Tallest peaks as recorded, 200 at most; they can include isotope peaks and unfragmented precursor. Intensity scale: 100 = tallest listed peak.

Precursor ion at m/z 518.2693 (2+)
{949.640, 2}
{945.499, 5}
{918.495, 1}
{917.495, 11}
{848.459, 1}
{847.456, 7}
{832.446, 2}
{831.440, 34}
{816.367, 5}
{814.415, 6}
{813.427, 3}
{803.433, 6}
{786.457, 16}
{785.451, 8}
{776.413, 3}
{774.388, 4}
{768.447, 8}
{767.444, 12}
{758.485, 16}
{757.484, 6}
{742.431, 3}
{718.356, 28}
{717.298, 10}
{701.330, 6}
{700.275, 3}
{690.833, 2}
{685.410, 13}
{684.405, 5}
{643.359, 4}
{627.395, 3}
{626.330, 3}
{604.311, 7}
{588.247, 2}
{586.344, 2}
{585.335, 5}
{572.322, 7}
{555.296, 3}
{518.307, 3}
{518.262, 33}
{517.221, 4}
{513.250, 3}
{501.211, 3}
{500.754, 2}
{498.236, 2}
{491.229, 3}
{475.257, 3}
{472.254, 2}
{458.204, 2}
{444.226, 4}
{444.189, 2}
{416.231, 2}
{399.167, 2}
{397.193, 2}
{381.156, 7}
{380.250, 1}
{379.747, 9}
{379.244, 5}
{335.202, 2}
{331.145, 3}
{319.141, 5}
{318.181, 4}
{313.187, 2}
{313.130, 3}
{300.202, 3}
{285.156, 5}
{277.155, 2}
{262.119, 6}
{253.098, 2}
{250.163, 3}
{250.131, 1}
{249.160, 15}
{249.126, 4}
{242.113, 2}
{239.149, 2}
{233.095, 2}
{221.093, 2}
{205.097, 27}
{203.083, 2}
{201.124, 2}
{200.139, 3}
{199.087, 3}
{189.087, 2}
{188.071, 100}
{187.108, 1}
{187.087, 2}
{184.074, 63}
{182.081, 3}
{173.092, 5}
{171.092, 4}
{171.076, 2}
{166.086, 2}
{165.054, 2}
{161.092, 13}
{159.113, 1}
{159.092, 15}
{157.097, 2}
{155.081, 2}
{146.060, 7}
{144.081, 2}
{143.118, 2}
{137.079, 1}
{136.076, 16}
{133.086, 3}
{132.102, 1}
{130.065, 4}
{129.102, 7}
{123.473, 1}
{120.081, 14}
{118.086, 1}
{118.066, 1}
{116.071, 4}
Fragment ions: 159.092: Imm-W | 161.092: a(2) | 171.076: b(2)-H2O | 187.087: y(1)-H2O | 189.087: b(2) | 205.097: y(1) | 242.113: b(3)-H2O | 318.181: y(2) | 331.145: CLN internal | 416.231: AKCL internal | 444.226: CLNI internal | 491.229: b(5) | 604.311: b(6) | 701.330: b(7)-NH3 | 718.356: b(7) | 776.413: y(6) | 813.427: b(8)-H2O | 814.415: b(8)-NH3 | 831.440: b(8) | 832.446: b(8) isotope | 847.456: y(7) | 848.459: y(7) isotope
Top candidate: STAKCLNIW (confidence 0.99)
Modifications: none; Calculated monoisotopic mass: 1034.5219 Da; Bonds covered: 6 of 8; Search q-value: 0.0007; Precursor neutral mass: 1034.524 Da

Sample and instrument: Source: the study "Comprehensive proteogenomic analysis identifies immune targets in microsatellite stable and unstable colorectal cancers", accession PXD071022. Biological source: Homo sapiens. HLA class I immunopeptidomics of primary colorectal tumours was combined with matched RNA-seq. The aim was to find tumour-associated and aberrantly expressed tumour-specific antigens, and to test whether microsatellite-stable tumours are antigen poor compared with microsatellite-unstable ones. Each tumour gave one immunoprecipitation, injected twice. Sample conditions: material: primary tumor tissue (colon); clinical group: colorectal adenocarcinoma; extract: HLA class I peptides (W6/32 immunoprecipitation). Take into account that no protease digestion was applied to these peptides. Instrument for these spectra: Orbitrap Ascend.